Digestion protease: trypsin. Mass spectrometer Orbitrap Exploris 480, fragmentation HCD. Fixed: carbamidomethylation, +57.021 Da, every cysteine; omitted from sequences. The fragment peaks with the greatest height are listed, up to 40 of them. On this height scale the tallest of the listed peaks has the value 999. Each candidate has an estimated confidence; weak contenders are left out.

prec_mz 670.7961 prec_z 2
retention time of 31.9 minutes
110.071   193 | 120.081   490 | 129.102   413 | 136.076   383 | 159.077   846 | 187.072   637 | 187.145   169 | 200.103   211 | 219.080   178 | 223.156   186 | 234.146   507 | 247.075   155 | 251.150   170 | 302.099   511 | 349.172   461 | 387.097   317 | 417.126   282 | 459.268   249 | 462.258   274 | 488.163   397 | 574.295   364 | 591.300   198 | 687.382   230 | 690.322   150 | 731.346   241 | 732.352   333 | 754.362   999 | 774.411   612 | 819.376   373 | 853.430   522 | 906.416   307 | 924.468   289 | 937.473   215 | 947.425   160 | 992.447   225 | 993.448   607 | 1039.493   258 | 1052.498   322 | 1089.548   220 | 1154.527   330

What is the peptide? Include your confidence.
1. DADDAVYELN(deam)SK, probability 0.99

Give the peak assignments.
129.10 y1-H2O, 136.08 immonium Y, 159.08 a2, 187.07 b2, 234.15 y2, 302.10 b3, 349.17 y3, 417.13 b4, 462.26 y4, 488.16 b5, 591.30 y5, 754.36 y6, 853.43 y7, 924.47 y8, 1039.49 y9, 1154.53 y10

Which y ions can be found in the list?
y2, y3, y4, y5, y6, y7, y8, y9 and y10.

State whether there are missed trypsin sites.
The peptide contains none.